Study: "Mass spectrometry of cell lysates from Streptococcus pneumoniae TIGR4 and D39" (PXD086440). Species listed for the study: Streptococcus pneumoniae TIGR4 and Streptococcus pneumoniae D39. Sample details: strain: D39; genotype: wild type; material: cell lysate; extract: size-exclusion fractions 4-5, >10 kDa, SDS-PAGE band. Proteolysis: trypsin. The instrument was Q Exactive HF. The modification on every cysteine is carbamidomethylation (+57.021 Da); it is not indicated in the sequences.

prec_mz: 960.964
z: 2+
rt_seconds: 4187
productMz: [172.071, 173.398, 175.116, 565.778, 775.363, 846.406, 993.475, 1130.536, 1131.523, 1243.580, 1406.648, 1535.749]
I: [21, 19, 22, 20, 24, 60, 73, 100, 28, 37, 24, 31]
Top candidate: GNITEYLHFAGENTGAAR
How sure: very likely
Mods: none
Chemical formula: C83H125N25O28
Intensity explained: 77%
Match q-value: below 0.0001
Source protein: Dipeptidase PepV (pepV, A0A0H2ZMN4)
Protein positions: 190-207
Organism: Streptococcus pneumoniae
Observed mass: 1919.913 Da
Stretches of unproven order: G1-N2, I3-T4, E5-L7, G11-A17
Assignments:
* 1130.536 = y11
* 993.475 = y10
* 846.406 = y9
* 1535.749 = y14
* 775.363 = y8
* 175.116 = y1
* 172.071 = b2
* 565.778 = y11(2+)